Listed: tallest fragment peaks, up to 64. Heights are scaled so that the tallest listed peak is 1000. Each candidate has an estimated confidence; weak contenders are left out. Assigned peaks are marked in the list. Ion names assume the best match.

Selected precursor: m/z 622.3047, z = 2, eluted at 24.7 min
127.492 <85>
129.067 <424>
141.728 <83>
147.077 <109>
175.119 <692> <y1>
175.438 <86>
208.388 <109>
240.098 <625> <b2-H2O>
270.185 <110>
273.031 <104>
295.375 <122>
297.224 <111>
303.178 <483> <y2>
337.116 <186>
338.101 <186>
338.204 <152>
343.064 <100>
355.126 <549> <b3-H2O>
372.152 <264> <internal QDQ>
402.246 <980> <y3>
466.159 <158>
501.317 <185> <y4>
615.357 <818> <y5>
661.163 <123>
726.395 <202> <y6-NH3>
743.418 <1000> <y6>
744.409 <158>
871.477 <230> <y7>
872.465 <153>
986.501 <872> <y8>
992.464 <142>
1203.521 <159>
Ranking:
1. EQDQQNVVQR (prob. 99%)
Mods: none; Elemental formula: C49H82N18O20; Mass error: -0.3 ppm; Source protein: Perilipin-5 (PLIN5, Q00G26); Taxon: Homo sapiens; Order taken from the database: E1-Q2

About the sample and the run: The sample was sourced from Homo sapiens. These are HCD spectra.